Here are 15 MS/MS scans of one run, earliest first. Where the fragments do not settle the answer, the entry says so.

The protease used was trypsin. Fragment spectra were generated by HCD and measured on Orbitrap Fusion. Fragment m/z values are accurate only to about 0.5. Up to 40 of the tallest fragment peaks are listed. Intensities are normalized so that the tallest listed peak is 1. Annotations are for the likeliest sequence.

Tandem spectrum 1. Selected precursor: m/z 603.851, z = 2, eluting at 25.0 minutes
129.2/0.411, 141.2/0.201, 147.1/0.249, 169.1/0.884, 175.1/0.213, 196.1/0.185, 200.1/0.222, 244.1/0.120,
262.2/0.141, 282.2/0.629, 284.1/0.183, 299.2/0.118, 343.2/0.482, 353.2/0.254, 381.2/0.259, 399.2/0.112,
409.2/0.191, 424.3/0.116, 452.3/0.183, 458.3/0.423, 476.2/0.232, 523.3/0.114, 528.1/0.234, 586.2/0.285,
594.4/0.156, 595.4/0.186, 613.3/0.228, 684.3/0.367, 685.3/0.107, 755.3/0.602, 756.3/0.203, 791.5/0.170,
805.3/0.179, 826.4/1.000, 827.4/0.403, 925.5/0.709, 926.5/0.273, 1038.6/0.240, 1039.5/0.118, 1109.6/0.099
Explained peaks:
175.1  y1
399.2  y3
613.3  y5
684.3  y6
343.2  y6++
755.3  y7
826.4  y8
925.5  y9
1038.6  y10
1109.6  y11
169.1  b2
282.2  b3
381.2  b4
452.3  b5
523.3  b6
594.4  b7
141.2  a2
353.2  a4
424.3  a5
685.3  y6 isotope
756.3  y7 isotope
827.4  y8 isotope
926.5  y9 isotope
1039.5  y10 isotope
ID: PAIVAAATLSHR (confident, 99%)
Theoretical neutral mass: 1205.6881 Da
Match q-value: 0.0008
Neutral mass: 1205.687 Da

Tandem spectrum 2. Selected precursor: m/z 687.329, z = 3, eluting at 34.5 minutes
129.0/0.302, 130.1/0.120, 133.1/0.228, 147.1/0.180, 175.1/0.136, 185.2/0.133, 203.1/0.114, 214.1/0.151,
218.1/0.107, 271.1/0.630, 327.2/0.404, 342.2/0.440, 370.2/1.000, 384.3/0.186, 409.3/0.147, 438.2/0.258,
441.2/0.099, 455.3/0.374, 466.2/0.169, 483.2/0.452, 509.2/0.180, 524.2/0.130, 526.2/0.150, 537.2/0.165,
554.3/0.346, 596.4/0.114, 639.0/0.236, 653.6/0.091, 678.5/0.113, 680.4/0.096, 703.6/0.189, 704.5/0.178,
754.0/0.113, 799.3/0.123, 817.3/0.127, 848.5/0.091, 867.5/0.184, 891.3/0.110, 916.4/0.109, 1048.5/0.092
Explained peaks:
147.1  y1
218.1  y2
680.4  y6
817.3  y7
409.3  y7++
916.4  y8
596.4  y10++
754.0  y13++
554.3  b5
342.2  b6++
848.5  b15++
129.0  y1-H2O
203.1  a2
526.2  a5
799.3  b14++ or y7-H2O
ID: (+27.99)-TTGEHEVSFQVHSEVFAK (tentative, 45%); else TTGEHEVS(+27.99)FQVHSEVFAK (doubtful, 20%); else TT(+27.99)GEHEVSFQVHSEVFAK (doubtful, 5%); else other (doubtful, 30%)
Neutral mass: 2058.965 Da

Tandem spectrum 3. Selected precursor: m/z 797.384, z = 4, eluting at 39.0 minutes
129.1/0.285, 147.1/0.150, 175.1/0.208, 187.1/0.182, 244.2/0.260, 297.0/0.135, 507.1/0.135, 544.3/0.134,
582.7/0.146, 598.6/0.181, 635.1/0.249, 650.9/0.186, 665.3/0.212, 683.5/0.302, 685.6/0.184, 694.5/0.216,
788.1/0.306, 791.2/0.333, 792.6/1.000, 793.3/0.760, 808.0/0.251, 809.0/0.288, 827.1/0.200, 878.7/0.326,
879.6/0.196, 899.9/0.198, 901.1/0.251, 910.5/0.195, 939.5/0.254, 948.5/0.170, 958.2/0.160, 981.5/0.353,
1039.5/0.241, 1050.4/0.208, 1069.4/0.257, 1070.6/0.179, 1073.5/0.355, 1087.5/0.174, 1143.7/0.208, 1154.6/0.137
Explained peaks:
175.1  y1
910.5  y7
1039.5  y8
1154.6  y9
899.9  y14++
981.5  y15++
1050.4  y16++
665.3  b6
1087.5  b10
544.3  b10++
244.2  y2-H2O
792.6  parent-H2O++++
ID: QPRPGEVHGEHYFFVNHDEFKEMISR as its M+1 isotope (fairly confident, 90%)
Theoretical neutral mass: 3184.4937 Da
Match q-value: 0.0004
Neutral mass: 3185.507 Da (M+1 peak)

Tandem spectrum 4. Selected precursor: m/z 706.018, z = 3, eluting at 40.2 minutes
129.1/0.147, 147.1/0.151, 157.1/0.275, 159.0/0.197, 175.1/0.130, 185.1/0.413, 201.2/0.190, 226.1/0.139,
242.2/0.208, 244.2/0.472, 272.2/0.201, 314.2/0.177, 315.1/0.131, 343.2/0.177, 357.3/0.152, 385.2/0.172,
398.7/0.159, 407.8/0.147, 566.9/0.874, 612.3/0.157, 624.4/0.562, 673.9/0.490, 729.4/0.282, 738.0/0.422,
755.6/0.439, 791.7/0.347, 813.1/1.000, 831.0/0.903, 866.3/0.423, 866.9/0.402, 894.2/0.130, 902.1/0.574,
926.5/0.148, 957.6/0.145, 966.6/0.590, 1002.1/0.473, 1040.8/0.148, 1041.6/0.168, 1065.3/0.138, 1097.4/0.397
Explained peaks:
175.1  y1
566.9  y10++
624.4  y11++
673.9  y12++
738.0  y13++
831.0  y14++
866.3  y15++
902.1  y16++
966.6  y17++
1002.1  y18++
185.1  b2
314.2  b3
385.2  b4
957.6  y17-H2O++
357.3  a4
157.1  a2 or y1-H2O
159.0  imm. W
ID: IAEAAWQVN(+0.98)ESTENIGARR (leaning, 80%); else IAEAAWQVNESTEN(+0.98)IGARR (doubtful, 15%)
Neutral mass: 2115.032 Da

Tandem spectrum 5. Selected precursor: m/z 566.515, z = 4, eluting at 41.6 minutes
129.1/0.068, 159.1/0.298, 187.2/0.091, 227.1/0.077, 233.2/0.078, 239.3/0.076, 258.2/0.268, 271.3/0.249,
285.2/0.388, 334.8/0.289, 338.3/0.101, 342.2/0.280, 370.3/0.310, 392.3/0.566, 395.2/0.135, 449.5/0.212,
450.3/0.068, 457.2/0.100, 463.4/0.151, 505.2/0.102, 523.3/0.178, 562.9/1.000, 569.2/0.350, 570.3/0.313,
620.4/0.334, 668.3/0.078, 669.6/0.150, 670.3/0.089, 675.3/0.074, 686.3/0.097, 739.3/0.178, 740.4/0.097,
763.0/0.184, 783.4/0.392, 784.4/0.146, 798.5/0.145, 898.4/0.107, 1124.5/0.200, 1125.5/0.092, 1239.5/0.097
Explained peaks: nothing assigned
ID: not identified
Neutral mass: 2262.031 Da

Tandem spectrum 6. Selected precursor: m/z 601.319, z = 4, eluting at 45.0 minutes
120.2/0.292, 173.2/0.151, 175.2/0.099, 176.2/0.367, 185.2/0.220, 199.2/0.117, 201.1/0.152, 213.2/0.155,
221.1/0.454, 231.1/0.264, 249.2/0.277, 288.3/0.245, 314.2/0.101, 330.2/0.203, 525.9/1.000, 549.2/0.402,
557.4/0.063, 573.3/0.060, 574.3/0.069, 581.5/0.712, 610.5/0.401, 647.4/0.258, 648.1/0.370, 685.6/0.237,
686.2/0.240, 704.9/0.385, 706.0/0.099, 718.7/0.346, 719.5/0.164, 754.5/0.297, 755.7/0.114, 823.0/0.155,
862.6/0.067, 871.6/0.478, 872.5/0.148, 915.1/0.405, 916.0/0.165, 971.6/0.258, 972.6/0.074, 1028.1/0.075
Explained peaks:
175.2  y1
288.3  y2
525.9  y8++
647.4  y10++
704.9  y11++
754.5  y12++
823.0  y13++
549.2  y13+++
871.6  y14++
581.5  y14+++
915.1  y15++
971.6  y16++
1028.1  y17++
718.7  y18+++
249.2  b2
574.3  b5
862.6  y14-H2O++
330.2  b3-H2O
557.4  b5-NH3
221.1  a2
231.1  b2-H2O or b4++
610.5  y15+++ or b11-H2O++
120.2  imm. F
ID: FTVLISPHVN(+0.98)KDARDQYEIR (leaning, 70%); else FTVLISPHVNKDARDQ(+0.98)YEIR (doubtful, 20%)
Neutral mass: 2401.247 Da

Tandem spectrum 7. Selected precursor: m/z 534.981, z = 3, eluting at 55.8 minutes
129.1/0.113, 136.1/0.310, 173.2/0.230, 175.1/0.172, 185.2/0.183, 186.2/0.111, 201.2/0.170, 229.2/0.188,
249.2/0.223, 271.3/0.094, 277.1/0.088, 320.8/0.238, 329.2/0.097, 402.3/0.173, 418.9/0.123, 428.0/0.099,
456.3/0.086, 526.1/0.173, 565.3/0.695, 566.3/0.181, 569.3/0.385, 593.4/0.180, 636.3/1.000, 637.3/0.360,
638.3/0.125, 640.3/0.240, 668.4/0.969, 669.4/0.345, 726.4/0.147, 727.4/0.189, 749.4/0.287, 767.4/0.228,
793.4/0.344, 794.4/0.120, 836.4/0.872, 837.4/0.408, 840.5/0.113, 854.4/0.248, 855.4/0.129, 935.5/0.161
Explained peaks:
175.1  y1
402.3  y3
565.3  y4
636.3  y5
749.4  y6
836.4  y7
935.5  y8
456.3  b4
569.3  b5
668.4  b6
767.4  b7
854.4  b8
428.0  b8++
185.2  a2
418.9  y7++ or b8-H2O++
136.1  imm. Y
566.3  y4 isotope
637.3  y5 isotope
669.4  b6 isotope
837.4  y7 isotope
855.4  b8 isotope
ID: (+42.01)-VAKDLVVSLAYQVR (leaning, 65%); else VAK(+42.01)DLVVSLAYQVR (doubtful, 15%); else other (doubtful, 20%)
Neutral mass: 1601.921 Da

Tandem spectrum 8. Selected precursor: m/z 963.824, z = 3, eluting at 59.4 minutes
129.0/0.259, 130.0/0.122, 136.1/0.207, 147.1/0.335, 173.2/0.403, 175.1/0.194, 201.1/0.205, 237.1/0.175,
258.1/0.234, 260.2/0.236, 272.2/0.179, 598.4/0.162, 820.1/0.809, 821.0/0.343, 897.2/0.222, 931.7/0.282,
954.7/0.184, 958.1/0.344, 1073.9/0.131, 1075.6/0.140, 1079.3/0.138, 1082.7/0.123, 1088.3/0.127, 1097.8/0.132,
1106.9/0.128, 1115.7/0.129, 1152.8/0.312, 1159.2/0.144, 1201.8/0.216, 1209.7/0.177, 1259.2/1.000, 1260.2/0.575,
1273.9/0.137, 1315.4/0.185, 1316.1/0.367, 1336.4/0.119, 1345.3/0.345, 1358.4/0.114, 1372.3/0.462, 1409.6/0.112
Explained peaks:
147.1  y1
260.2  y2
1152.8  y19++
1209.7  y20++
1345.3  y23++
897.2  y23+++
201.1  b2
258.1  b3
1201.8  b21++
1259.2  b22++
1316.1  b23++
1372.3  b24++
129.0  y1-H2O
173.2  a2
958.1  parent-H2O+++
136.1  imm. Y
ID: SLGITNPEEIDRYSLRQEANN(+0.98)DILK (doubtful, 30%); else SLGITNPEEIDRYSLRQEAN(+0.98)NDILK (doubtful, 25%); else SLGITNPEEIDRYSLRQ(+0.98)EANNDILK (doubtful, 20%); else SLGITN(+0.98)PEEIDRYSLRQEANNDILK (doubtful, 10%); else other (doubtful, 15%)
Neutral mass: 2888.450 Da

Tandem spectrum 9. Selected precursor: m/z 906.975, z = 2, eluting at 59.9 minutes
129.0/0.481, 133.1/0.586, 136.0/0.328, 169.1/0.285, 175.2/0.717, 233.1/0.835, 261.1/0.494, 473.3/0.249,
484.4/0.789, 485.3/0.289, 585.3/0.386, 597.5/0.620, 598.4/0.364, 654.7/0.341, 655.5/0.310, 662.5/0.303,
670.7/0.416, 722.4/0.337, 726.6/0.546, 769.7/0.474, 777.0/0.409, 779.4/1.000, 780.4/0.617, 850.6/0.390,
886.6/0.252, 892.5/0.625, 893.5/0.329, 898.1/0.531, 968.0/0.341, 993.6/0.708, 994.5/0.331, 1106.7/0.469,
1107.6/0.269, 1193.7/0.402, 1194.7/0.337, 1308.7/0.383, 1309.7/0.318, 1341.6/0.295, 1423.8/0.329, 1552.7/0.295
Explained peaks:
175.2  y1
484.4  y4
585.3  y5
722.4  y6
779.4  y7
892.5  y8
993.6  y9
1106.7  y10
1193.7  y11
597.5  y11++
1308.7  y12
1423.8  y13
1552.7  y14
777.0  y14++
850.6  y15++
261.1  b2
233.1  a2
898.1  parent-H2O++
485.3  y4 isotope
780.4  y7 isotope
893.5  y8 isotope
994.5  y9 isotope
1107.6  y10 isotope
1194.7  y11 isotope
1309.7  y12 isotope
ID: IFEDN(+0.98)SLTIGHTPLVR (fairly confident, 95%)
Theoretical neutral mass: 1811.9418 Da
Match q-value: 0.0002
Neutral mass: 1811.935 Da

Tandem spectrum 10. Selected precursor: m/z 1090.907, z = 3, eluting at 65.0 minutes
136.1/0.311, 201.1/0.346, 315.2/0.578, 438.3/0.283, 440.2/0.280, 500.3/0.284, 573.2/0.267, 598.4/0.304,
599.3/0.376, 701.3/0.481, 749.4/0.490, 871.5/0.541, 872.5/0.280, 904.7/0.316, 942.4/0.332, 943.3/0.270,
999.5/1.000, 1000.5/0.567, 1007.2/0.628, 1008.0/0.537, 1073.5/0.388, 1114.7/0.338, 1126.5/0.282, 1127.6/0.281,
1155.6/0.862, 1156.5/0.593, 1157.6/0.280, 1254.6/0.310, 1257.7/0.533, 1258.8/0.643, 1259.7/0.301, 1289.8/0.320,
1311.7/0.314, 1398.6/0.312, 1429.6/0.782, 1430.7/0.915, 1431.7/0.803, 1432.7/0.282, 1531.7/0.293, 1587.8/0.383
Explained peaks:
573.2  y5
701.3  y7
871.5  y9
942.4  y10
999.5  y11
500.3  y11++
1155.6  y13
1254.6  y14
1311.7  y15
1398.6  y16
1007.2  y23++
749.4  b6
1073.5  b10
1257.7  b12
136.1  imm. Y
872.5  y9 isotope
1000.5  y11 isotope
1156.5  y13 isotope
ID: KDKYTLPGGLLAPGGNSMASGVGVGAGLGAGVNQR as its M+1 isotope (leaning, 75%); else KDKYTLPGGLLAPGGNSMASGVGVGAGLGGGLNQR as its M+1 isotope (doubtful, 15%)
Neutral mass: 3269.699 Da (M+1 peak)

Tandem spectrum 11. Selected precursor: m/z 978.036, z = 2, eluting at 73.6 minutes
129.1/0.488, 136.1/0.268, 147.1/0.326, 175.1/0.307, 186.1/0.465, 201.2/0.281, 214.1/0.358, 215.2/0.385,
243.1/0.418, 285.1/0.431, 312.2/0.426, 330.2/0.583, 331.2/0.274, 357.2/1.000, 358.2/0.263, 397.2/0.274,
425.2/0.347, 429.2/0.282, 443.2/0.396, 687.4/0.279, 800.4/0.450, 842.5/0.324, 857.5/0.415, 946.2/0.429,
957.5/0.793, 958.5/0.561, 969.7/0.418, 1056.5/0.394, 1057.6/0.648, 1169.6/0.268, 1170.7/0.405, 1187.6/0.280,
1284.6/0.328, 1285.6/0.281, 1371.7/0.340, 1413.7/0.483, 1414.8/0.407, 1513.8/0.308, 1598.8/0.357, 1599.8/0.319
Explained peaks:
147.1  y1
357.2  y3
842.5  y7
957.5  y8
1056.5  y9
1169.6  y10
1284.6  y11
1413.7  y12
243.1  b2
330.2  b3
443.2  b4
1598.8  b14
129.1  y1-H2O
312.2  b3-H2O
425.2  b4-H2O
215.2  a2
358.2  y3 isotope
958.5  y8 isotope
1285.6  y11 isotope
1414.8  y12 isotope
1599.8  b14 isotope
ID: LESLVEDLVN(+0.98)RSIEPLK (fairly confident, 95%)
Theoretical neutral mass: 1954.0623 Da
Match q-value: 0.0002
Neutral mass: 1954.057 Da

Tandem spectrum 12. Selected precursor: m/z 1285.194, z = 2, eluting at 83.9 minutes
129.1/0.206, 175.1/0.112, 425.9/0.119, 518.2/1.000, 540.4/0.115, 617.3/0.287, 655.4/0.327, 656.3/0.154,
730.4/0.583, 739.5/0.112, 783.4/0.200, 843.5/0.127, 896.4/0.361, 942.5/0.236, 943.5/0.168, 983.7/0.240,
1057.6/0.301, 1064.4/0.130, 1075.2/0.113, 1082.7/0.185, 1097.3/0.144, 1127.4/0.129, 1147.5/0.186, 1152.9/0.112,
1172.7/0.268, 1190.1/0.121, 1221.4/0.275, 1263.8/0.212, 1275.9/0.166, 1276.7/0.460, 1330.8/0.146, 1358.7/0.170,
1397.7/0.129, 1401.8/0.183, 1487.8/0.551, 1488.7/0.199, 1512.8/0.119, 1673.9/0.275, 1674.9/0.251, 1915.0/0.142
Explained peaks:
175.1  y1
518.2  y5
617.3  y6
730.4  y7
843.5  y8
942.5  y9
1057.6  y10
1172.7  y11
1487.8  y14
1673.9  y16
1915.0  y19
1221.4  y24++
540.4  b5
655.4  b6
783.4  b8
896.4  b9
983.7  b10
1082.7  b11
1397.7  b14
1512.8  b15
1147.5  b23++
1064.4  b11-H2O
656.3  b6 isotope
943.5  y9 isotope
1488.7  y14 isotope
1674.9  y16 isotope
ID: KVALQDAGLSVSDIDDVILVGGQTR (confident, 99%)
Theoretical neutral mass: 2568.3759 Da
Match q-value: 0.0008
Neutral mass: 2568.373 Da

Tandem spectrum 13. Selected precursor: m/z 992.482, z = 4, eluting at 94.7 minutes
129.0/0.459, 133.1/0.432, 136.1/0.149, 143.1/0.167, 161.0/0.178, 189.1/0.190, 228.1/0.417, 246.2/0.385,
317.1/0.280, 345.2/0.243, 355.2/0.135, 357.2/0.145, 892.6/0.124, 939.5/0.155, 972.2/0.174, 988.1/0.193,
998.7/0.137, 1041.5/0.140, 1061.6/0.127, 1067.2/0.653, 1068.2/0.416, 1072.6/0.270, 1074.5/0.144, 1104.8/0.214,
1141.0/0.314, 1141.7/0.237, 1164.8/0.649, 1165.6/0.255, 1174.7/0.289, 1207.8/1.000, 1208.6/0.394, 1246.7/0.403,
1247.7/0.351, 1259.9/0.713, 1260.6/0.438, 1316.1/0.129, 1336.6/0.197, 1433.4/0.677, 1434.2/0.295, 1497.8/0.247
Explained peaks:
939.5  y8
1174.7  y21++
1433.4  y26++
998.7  y27+++
1074.5  y29+++
1141.0  y31+++
1164.8  y32+++
1207.8  y33+++
189.1  b2
345.2  b4
129.0  y1-H2O
161.0  a2
1072.6  a11
228.1  y2-H2O or b3-H2O
246.2  y2 or b3
317.1  a4 or b7++
1259.9  y23++ or y35+++
136.1  imm. Y
ID: STGVEASIQVKPSYGLTDSEIASMIKDSMSYAEQDVK as its M+2 isotope (fairly confident, 85%); else other (doubtful, 15%)
Theoretical neutral mass: 3963.8969 Da
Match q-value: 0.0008
Neutral mass: 3965.899 Da (M+2 peak)

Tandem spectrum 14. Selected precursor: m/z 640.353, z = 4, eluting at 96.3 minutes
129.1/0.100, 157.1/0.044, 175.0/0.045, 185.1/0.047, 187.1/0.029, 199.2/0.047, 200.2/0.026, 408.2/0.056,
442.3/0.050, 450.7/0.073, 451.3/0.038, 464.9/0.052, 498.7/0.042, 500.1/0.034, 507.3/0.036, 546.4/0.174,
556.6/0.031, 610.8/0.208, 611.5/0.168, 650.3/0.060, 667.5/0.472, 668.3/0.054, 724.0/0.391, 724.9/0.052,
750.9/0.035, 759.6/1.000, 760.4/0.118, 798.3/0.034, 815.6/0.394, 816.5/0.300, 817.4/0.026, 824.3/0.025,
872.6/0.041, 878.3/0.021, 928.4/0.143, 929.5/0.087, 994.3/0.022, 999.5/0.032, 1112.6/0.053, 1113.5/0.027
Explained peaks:
175.0  y1
650.3  y5
878.3  y7
546.4  y9++
610.8  y10++
667.5  y11++
724.0  y12++
759.6  y13++
872.6  y15++
408.2  b8++
928.4  b9
464.9  b9++
1112.6  b11
157.1  y1-H2O
798.3  b8-NH3
815.6  y14++ or y22+++
1113.5  b11 isotope
ID: LKGN(+0.98)TGENLLALLEGRLDNVVYR (tentative, 60%); else LKGNTGEN(+0.98)LLALLEGRLDNVVYR (doubtful, 30%)
Neutral mass: 2557.383 Da

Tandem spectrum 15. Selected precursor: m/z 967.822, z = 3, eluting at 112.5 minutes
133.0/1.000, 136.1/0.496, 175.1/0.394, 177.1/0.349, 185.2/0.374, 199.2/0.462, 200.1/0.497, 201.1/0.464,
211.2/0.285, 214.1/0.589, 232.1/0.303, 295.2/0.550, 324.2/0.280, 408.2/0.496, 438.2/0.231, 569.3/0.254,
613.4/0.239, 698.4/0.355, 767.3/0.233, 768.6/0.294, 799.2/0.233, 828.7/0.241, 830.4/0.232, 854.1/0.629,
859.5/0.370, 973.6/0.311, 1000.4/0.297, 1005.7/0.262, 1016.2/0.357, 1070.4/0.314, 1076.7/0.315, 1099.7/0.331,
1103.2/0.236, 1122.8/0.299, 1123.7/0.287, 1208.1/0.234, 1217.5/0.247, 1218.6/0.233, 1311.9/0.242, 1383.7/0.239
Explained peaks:
175.1  y1
232.1  y2
185.2  y3++
569.3  y5
698.4  y6
1070.4  y10
1217.5  y11
295.2  b2
408.2  b3
1016.2  b18++
214.1  y2-H2O
136.1  imm. Y
1218.6  y11 isotope
ID: FM(+15.99)LLLSTLYSLDAQAFAEATESLHGR as its M+1 isotope (fairly confident, 90%)
Theoretical neutral mass: 2899.4426 Da
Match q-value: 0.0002
Neutral mass: 2900.444 Da (M+1 peak)